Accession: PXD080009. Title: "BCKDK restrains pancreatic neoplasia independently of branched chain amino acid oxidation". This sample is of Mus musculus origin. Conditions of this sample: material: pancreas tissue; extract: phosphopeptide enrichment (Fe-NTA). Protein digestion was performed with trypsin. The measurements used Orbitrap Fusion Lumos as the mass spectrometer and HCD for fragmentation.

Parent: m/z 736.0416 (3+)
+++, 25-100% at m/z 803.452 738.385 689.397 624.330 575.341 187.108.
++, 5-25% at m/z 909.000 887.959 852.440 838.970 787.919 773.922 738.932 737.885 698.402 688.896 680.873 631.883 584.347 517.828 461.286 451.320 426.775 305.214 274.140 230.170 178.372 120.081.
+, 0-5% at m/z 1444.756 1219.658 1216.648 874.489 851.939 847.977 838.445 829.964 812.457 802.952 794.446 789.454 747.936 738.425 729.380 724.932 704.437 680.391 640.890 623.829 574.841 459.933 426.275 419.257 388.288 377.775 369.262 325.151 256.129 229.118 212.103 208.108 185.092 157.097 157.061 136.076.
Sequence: [TMTpro]-K[TMTpro]DS[Phospho]LDLDVEAASSPA
Posterior probability: 99%
Mods: a TMTpro tag on the N-terminus, a TMTpro tag on K1 and phosphorylation on S3 | Calculated mass: 2205.1063 Da | Precursor error: -1.5 ppm | Share of listed intensity explained: 74% | Backbone bonds with an ion: 10 of 14 | Protein: Regulator of microtubule dynamics protein 3 (Rmdn3, Q3UJU9) | Location: 210-224 | Residues whose order the peaks leave open: S3-D5, A11-S12, P14-A15
Interpreted peaks:
mz,ion
157.10,internal-SP-CO
185.09,internal-SP
187.11,y2
229.12,internal-LD
256.13,y3-H2O
274.14,y3
305.21,tag ion
369.26,b1++
426.78,b2++
461.29,b3-H3PO4++
517.83,b4-H3PO4++
575.34,b5-H3PO4++
624.33,b5++
631.88,b6-H3PO4++
680.87,b6++
689.40,b7-H3PO4++
729.38,b7-H2O++
738.39,b7++
738.93,b8-H3PO4++
787.92,b8++
803.45,b9-H3PO4++
838.97,b10-H3PO4++
852.44,b9++
874.49,b11-H3PO4++
887.96,b10++